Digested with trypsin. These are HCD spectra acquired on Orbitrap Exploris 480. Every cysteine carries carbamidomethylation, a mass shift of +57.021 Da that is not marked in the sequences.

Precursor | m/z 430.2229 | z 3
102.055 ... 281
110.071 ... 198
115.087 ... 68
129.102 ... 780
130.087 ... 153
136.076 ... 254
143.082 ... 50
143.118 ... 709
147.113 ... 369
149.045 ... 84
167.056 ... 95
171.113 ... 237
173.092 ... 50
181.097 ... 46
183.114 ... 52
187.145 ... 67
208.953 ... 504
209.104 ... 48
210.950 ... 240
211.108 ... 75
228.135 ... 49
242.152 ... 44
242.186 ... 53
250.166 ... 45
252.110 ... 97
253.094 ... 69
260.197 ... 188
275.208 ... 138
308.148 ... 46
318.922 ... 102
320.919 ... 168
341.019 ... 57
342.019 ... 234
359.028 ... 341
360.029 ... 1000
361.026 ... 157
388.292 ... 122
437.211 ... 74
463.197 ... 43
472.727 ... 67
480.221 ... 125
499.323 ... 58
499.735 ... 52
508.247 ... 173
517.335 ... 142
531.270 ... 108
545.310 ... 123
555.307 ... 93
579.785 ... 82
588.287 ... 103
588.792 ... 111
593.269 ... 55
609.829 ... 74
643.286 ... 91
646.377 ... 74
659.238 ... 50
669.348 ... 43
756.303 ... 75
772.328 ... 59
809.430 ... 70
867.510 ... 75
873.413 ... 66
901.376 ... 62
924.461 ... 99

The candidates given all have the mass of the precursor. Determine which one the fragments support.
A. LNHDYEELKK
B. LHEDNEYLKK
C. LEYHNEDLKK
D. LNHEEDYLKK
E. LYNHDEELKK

Candidate A: LNHDYEELKK. Matching b and y ions: 13 for A, 5 for B, 5 for C, 8 for D and 9 for E.

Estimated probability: 0.99
What each peak is: 147.113 [y1+]; 275.208 [y2+]; 388.292 [y3+]; 517.335 [y4+]; 646.377 [y5+]; 924.461 [y7+]; 531.270 [y8++]; 588.287 [y9++]; 228.135 [b2+]; 480.221 [b4+]; 643.286 [b5+]; 772.328 [b6+]; 901.376 [b7+]; 129.102 [y1-H2O+]; 130.087 [y1-NH3+]; 499.323 [y4-H2O+]; 250.166 [y4-H2O++]; 211.108 [b2-NH3+]; 463.197 [b4-NH3+]; 102.055 [imm. E]; 110.071 [imm. H]; 136.076 [imm. Y]; 588.792 [y9++ iso1]